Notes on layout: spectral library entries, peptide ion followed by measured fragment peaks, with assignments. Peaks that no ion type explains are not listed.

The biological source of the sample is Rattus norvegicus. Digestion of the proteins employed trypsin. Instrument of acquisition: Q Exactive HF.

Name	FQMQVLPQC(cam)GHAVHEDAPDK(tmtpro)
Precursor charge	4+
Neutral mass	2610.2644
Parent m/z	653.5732
110.07 12 = Imm-H
120.08 100 = Imm-F
200.14 8 = QV-28 internal
226.12 7 = PQ internal
228.13 7 = QV internal
259.11 11 = b2-17
260.11 40 = QM internal
276.13 39 = b2
305.21 3 = tag ion
341.22 3 = QVL internal
359.17 23 = MQV internal
407.17 5 = b3
451.32 24 = y1
566.35 21 = y2
580.23 6 = PQC(cam)GH internal
651.27 14 = PQC(cam)GHA internal
663.40 69 = y3
734.44 20 = y4
849.46 12 = y5
978.51 9 = y6
1115.56 22 = y7
1214.63 5 = y8
1285.67 6 = y9
1422.73 4 = y10
1479.75 7 = y11
1639.78 15 = y12
1749.81 8 = y13-18
1767.84 3 = y13
1846.88 9 = y14-18
1864.89 73 = y14
1977.98 12 = y15
2077.04 4 = y16
Probability: 0.99

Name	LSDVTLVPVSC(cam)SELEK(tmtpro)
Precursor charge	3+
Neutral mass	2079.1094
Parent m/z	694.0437
169.13 58 = VP-28 internal
187.11 9 = VS internal
187.14 10 = TL-28 internal
197.13 38 = VP internal
201.12 7 = b2
213.16 6 = LV internal
215.14 23 = TL internal
217.08 8 = SE internal
248.07 16 = SC(cam) internal
266.15 7 = PVS-18 internal
284.16 23 = PVS internal
296.20 15 = VPV internal
298.14 20 = b3-18
305.21 8 = tag ion
314.21 14 = VTL internal
316.15 27 = b3
377.11 6 = C(cam)SE internal
387.22 10 = a4
403.18 7 = SDVT internal
415.22 10 = b4
429.23 8 = DVTL internal
444.19 10 = PVSC(cam) internal
451.32 85 = y1
464.14 7 = SC(cam)SE internal
498.26 31 = b5-18
516.27 21 = b5
531.22 6 = PVSC(cam)S internal
562.35 19 = y2-18
580.36 100 = y2
611.34 20 = b6-18
629.35 21 = b6
660.27 18 = PVSC(cam)SE internal
710.41 9 = b7-18
728.42 13 = b7
804.48 7 = y4-18
822.49 25 = y4
909.52 40 = y5
1069.55 17 = y6
1138.57 7 = y7-18
1156.58 48 = y7
1334.70 9 = y9-18
1352.70 42 = y9
Probability: 0.99

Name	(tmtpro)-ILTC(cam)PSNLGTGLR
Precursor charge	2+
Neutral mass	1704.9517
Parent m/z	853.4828
175.12 4 = y1
305.21 5 = tag ion
345.22 1 = y3
390.30 6 = a1
418.30 13 = b1
486.27 1 = y5-17
503.29 2 = y5
531.38 6 = b2
616.38 2 = y6
632.43 4 = b3
713.39 2 = y7-17
730.42 1 = y7
764.47 2 = a4
792.46 6 = b4
844.48 3 = p-18^2
897.48 2 = y9-17
914.50 11 = y9
976.55 1 = b6
1074.54 8 = y10
1090.59 2 = b7
1175.58 12 = y11
1203.67 1 = b8
1288.67 23 = y12
1705.96 100 = p
Probability: 0.99